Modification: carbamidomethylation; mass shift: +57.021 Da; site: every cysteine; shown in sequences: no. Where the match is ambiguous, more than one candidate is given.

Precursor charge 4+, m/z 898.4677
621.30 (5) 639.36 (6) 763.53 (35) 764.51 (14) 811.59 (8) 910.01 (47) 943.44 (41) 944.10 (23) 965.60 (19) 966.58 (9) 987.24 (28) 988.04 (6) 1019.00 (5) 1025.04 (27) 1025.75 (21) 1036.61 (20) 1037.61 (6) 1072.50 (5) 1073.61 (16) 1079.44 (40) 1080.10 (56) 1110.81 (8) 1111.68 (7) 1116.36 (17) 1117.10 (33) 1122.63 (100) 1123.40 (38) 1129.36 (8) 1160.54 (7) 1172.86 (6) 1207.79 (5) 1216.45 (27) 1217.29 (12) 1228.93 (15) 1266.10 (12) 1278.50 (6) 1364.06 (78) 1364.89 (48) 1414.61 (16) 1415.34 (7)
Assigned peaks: 763.53 y7 | 965.60 y9 | 1036.61 y10 | 1129.36 y20 2+ | 1172.86 y21 2+ | 1216.45 y22 2+ | 1266.10 y23 2+ | 1364.06 y25 2+ | 943.44 y26 3+ | 987.24 y27 3+ | 1025.04 y28 3+ | 1079.44 y29 3+ | 1122.63 y30 3+ | 1160.54 b10 | 1072.50 b18 2+ | 1228.93 b21 2+ | 1278.50 b22 2+ | 1414.61 y26 2+ or b25 2+ | 966.58 y9 isotope | 1037.61 y10 isotope
Best hit: IIEYNMTPVVSSWEQIDHLEAVASDPVGIHLK
Confidence: 99%
Modifications: none
Formula: C162H252N40O50S
Calculated mass: 3589.8127 Da
Precursor mass error: +8.1 ppm
Matched intensity: 57%
From protein: Alanine racemase (B9G79_03755, A0A1Z3N5I5)
Location: 95-126
Organism: Bdellovibrio bacteriovorus
Observed mass: 3589.842 Da

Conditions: Whole cell extracts or sucrose-gradient fractions digested with LysC/trypsin (iST PreOmics kit); nano-LC C18 with DMSO/formic acid gradients; data-dependent positive mode on Q Exactive (HCD) or LTQ Orbitrap Velos (CID); MaxQuant label-free quantification. Conditions of this sample: organism: Bdellovibrio bacteriovorus; material: cells; extract: sucrose gradient top fraction (soluble cytosolic proteins); method: LTQ Orbitrap Velos, CID, 120 min stepped gradient. Proteolysis: trypsin. The experiment used CID for fragmentation. Expect fragment mass errors of up to 0.5 m/z.